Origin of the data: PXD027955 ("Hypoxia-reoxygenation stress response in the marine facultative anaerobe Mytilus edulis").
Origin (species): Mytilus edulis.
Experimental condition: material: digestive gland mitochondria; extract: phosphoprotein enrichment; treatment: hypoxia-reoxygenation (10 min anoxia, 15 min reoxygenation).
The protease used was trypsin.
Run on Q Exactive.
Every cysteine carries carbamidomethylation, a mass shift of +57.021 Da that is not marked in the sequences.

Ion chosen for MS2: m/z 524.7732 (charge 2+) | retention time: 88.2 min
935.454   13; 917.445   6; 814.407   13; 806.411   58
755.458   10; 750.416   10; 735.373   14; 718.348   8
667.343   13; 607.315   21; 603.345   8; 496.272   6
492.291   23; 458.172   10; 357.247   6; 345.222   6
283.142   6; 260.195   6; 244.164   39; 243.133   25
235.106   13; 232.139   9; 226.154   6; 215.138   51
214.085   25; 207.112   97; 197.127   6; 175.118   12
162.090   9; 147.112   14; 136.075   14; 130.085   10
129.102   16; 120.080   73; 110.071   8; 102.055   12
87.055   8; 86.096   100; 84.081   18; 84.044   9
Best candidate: EIANEFLGR (75%) or IEANEFLGR (20%)
Fragment matches (top candidate):
mz,ion
86.096,Imm-L/I
120.080,Imm-F
806.411,y7
215.138,a2
243.133,b2
492.291,y4
735.373,y6
102.055,a1
175.118,y1
84.044,Imm-E-18
232.139,y2
87.055,Imm-N
718.348,y6-17
345.222,y3